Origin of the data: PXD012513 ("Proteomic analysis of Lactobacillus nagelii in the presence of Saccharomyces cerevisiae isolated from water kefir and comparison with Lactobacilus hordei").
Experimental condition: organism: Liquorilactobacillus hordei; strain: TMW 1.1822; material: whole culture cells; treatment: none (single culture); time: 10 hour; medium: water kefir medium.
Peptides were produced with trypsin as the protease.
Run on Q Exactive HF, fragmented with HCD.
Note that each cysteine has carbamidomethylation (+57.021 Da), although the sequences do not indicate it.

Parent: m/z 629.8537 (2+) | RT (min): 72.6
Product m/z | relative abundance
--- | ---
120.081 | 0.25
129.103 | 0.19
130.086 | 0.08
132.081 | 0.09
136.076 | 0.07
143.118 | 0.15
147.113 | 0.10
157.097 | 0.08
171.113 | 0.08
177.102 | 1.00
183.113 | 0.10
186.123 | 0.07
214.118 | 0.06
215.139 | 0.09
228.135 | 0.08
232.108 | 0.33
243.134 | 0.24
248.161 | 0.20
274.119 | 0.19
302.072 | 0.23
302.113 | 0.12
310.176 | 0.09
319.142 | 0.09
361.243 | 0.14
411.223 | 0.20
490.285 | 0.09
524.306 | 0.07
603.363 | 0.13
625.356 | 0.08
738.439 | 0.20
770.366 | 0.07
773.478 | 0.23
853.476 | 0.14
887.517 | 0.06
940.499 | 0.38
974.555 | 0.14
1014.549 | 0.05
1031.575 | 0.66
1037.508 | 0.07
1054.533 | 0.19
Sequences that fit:
* GAVGSNGLLEITK - 99%
Calculated mass: 1257.6929 Da | Mass error: -0.0 ppm | Intensity explained: 31% | Bonds covered: 9 of 12 | Protein's organism: Liquorilactobacillus hordei | Neutral mass: 1257.693 Da | Stretches of unproven order: G1-V3, G7-L8
Fragment matches:
* 147.113 = y1
* 248.161 = y2
* 361.243 = y3
* 490.285 = y4
* 603.363 = y5
* 773.478 = y7
* 887.517 = y8
* 974.555 = y9
* 1031.575 = y10
* 228.135 = b3
* 129.103 = y1-H2O
* 130.086 = y1-NH3
* 1014.549 = y10-NH3